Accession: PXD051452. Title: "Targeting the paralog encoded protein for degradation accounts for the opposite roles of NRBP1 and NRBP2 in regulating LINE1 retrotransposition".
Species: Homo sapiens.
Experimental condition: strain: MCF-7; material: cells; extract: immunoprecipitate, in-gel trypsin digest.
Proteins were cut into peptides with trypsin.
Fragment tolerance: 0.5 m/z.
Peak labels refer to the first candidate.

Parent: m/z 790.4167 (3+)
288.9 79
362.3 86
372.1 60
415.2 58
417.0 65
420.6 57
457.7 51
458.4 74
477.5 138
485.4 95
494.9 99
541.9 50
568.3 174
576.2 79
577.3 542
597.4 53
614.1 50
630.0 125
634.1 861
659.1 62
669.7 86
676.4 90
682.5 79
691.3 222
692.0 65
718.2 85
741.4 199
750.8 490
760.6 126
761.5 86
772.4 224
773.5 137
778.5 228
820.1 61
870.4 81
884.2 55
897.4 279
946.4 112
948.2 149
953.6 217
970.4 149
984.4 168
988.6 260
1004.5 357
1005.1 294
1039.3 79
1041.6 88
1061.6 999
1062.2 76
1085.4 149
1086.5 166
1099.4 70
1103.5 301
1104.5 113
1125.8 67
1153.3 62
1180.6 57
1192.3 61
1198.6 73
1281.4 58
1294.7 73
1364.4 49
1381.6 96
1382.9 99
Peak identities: y5(2+) at 288.9; y3 at 362.3; y4-NH3 at 458.4; b9(2+) at 477.5; a5 at 485.4; y8(2+) at 494.9; b11-H2O(2+) at 568.3; b11(2+) at 577.3; b12(2+) at 634.1; b13-H2O(2+) at 682.5; b13(2+) at 691.3; b20(3+) at 750.8; y6 at 778.5; b16(2+) at 897.4; b17(2+) at 948.2; b9 at 953.6; y8 at 988.6; b18(2+) at 1004.5; b19(2+) at 1061.6; y19(2+) at 1099.4; y9 at 1103.5; y9+i at 1104.5; b20(2+) at 1125.8; b13 at 1381.6
ID: ATRPSDDPLSLLDPLW(ox)TLNKT
Match confidence: 0.90
Mods: oxidation on W16; Formula: C105H169N27O35; Monoisotopic mass: 2368.2274 Da; Precursor error: +0.4 ppm; Intensity explained: 61%; Protein match: Tyrosine-protein phosphatase non-receptor type 23 (PTPN23, Q9H3S7); Protein positions: 1616-1636; Neutral mass: 2368.228 Da